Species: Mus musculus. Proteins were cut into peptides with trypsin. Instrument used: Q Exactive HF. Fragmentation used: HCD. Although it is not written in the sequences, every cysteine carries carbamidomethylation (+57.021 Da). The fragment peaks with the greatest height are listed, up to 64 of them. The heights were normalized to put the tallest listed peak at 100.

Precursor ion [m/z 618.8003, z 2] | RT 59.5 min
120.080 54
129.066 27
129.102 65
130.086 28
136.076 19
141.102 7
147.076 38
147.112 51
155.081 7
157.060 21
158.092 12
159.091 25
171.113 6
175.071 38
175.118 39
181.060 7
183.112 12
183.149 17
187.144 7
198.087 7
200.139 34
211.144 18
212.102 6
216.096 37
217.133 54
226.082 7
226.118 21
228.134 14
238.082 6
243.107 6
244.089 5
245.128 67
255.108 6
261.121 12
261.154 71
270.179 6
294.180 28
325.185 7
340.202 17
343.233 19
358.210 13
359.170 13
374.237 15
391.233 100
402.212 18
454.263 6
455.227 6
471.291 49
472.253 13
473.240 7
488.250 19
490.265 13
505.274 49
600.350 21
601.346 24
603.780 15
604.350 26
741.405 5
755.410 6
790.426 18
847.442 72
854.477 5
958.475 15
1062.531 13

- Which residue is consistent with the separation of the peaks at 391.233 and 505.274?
  Difference 114.041, in line with asparagine (N) (residue mass 114.043).

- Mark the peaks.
  391.233 [y(3)], 847.442 [y(7)], 245.128 [internal PF], 129.102 [y(1)-H2O], 217.133 [internal PF-CO], 120.080 [imm F], 147.112 [y(1)], 505.274 [y(4)], 175.071 [b(2)], 147.076 [a(2)], 216.096 [internal SQ], 294.180 [y(2)], 130.086 [y(1)-NH3], 604.350 [y(5)], 159.091 [imm W], 157.060 [b(2)-H2O], 488.250 [y(8)(2+)], 790.426 [y(6)], 958.475 [y(8)-NH3], 1062.531 [y(9)], 359.170 [internal NPF], 198.087 [internal SQ-H2O], 212.102 [internal NP], 244.089 [b(3)-H2O]

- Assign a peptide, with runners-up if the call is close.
  SSSQGWVNPFK
Match confidence: 99%

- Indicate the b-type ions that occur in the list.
  b2.

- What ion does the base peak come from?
  Identity of m/z 391.233: y(3) - the last 3 residues (PFK), charge 1+.

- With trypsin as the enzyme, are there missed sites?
  The peptide contains none.